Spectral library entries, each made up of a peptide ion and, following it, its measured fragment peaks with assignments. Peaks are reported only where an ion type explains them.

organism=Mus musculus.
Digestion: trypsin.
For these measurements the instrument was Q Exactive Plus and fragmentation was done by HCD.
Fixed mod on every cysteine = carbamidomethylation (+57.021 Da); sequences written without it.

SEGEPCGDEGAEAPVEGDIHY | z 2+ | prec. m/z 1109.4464
187.07 9 internal EG,
189.09 11 a2,
217.08 25 b2,
230.10 13 internal PC-CO,
251.15 11 internal IH,
258.09 21 internal PC,
274.10 24 b3,
284.12 7 internal GEP,
301.13 7 y2-H2O,
315.11 7 internal PCG,
319.14 59 y2,
333.09 7 internal CGD,
375.15 4 a4,
403.15 8 b4,
423.20 8 internal GDIH,
430.14 58 internal PCGD,
432.22 24 y3,
498.22 10 internal PVEGD,
547.25 3 y4,
559.18 25 internal PCGDE,
604.27 24 y5,
616.20 7 internal PCGDEG,
660.23 3 b6,
715.31 3 y6-H2O,
733.31 24 y6,
899.37 9 y17-H2O^2,
908.38 52 y17^2,
911.43 9 y8-H2O,
929.43 100 y8,
1000.47 45 y9,
1089.38 3 b11,
1129.51 20 y10,
1257.57 30 y12,
1289.45 4 b13,
1501.63 7 y14,
1718.69 8 y16,
1815.74 24 y17
Estimated confidence: very strong, 99%

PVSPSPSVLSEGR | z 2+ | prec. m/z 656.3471
102.05 9 immonium E,
157.10 15 internal SP-CO,
169.13 86 a2,
175.12 21 y1,
185.09 24 internal SP,
187.11 9 internal VS,
197.13 57 b2,
232.14 10 y2,
272.12 11 internal SPS,
284.16 55 b3,
422.73 24 y8^2,
448.21 10 y4,
514.77 6 y10^2,
558.29 17 y11^2,
561.30 16 y5,
634.31 28 b7-H2O,
660.36 9 y6,
747.39 10 y7,
844.45 60 y8,
931.49 21 y9,
1028.53 100 y10,
1115.57 84 y11
Estimated confidence: very strong, 99%

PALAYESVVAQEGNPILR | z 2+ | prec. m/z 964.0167
136.08 20 immonium Y,
141.10 19 a2,
169.10 66 b2,
175.12 23 y1,
185.13 3 internal AL,
254.19 3 a3,
282.18 62 b3,
288.20 3 y2,
293.11 5 internal YE,
325.22 15 a4,
353.22 53 b4,
428.21 4 internal VAQE,
481.31 3 y4-NH3,
488.29 18 a5,
498.34 26 y4,
516.28 17 b5,
612.38 4 y5,
645.32 23 b6,
669.40 36 y6,
714.35 12 b7-H2O,
732.35 15 b7,
798.45 24 y7,
813.41 12 b8-H2O,
831.43 6 b8,
909.48 5 y8-NH3,
926.51 32 y8,
930.49 6 b9,
997.54 92 y9,
1096.61 100 y10,
1195.68 29 y11,
1282.71 75 y12,
1393.74 5 y13-H2O,
1394.73 5 y13-NH3,
1411.75 60 y13,
1574.82 56 y14,
1645.86 35 y15,
1758.93 6 y16
Estimated confidence: very strong, 99%

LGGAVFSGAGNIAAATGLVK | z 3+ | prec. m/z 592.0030
129.10 24 y1-H2O,
130.09 10 y1-NH3,
143.12 9 a2,
147.11 17 y1,
171.11 12 b2,
186.09 8 internal GGA,
200.14 8 a3,
228.13 20 b3,
246.18 16 y2,
271.18 13 a4,
285.16 17 internal GNI,
299.17 20 b4,
370.25 15 a5,
398.24 13 b5,
416.29 14 y4,
517.33 24 y5,
545.31 10 b6,
588.37 46 y6,
659.41 92 y7,
689.36 10 b8,
730.45 100 y8,
817.42 7 b10,
843.53 8 y9,
913.44 8 b11-H2O,
914.43 12 b11-NH3,
931.46 34 b11,
1014.59 7 y11
Estimated confidence: very strong, 99%